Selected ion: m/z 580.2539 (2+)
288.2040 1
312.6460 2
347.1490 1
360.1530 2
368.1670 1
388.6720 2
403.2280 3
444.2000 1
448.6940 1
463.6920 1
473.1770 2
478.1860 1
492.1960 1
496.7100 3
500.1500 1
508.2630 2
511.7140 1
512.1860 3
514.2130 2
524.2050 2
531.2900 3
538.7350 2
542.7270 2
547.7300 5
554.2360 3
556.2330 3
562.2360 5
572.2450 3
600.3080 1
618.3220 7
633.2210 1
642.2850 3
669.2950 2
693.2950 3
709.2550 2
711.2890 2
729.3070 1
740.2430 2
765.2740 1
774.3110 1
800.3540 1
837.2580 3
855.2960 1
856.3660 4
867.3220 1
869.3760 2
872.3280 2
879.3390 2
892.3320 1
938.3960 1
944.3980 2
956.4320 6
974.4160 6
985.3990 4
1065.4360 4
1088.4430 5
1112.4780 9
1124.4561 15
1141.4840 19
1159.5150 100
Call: no peptide assigned

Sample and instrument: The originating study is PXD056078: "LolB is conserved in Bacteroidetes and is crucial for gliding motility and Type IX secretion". Derived from Flavobacterium johnsoniae. For digestion, trypsin was used. Recorded on timsTOF Pro.